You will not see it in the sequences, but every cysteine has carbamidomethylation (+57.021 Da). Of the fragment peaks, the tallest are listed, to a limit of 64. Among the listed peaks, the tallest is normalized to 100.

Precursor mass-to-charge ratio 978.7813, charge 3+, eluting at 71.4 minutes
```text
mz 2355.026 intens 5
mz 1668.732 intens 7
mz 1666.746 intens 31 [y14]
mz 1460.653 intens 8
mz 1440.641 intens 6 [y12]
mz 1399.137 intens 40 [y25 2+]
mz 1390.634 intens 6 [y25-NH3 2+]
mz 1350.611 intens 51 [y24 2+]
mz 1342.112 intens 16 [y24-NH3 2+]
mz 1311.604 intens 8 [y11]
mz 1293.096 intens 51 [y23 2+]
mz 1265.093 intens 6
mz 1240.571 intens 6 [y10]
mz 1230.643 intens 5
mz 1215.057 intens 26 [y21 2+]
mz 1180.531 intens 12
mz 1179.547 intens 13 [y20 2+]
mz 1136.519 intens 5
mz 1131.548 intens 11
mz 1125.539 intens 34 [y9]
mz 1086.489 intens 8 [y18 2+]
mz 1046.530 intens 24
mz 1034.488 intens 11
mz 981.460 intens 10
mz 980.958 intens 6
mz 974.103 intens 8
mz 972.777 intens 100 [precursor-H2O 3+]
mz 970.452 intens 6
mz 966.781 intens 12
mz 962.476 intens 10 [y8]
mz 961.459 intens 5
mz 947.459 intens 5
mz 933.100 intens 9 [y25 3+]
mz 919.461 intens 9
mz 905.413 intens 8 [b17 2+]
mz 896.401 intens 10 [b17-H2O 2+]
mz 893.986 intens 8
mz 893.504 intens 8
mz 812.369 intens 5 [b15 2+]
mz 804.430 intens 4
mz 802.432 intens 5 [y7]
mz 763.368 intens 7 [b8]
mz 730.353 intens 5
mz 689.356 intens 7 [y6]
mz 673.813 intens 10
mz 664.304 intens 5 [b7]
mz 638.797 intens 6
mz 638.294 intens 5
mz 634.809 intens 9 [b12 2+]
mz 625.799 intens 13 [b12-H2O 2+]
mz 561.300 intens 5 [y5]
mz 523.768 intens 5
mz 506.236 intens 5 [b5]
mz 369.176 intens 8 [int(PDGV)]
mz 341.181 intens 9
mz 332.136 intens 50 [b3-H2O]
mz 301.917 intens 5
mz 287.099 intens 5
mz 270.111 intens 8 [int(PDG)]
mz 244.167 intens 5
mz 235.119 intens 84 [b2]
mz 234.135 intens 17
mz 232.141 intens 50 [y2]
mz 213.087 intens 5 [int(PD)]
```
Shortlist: {"HPDGVASVSFRDPEEADYCIQTLDGR": "very strong, 99%"}
Elemental formula: C124H188N36O45S
Mass error: -1.0 ppm
Explained intensity: 74%
Protein: 17S U2 SnRNP complex component HTATSF1 (HTATSF1, O43719)
Location: 310-335
Order not fixed by the main ion series: G4-V5, S9-D12, P13-E14, T22-D24, G25-R26

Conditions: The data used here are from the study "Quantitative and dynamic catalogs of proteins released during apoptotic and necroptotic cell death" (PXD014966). Biological source: Homo sapiens. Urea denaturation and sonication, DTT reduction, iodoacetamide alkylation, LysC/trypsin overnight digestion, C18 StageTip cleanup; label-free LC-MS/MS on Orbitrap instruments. Recorded for this sample: time: 7 h; method: label-free. Proteins were proteolysed with trypsin. MS2 fragmentation method: HCD.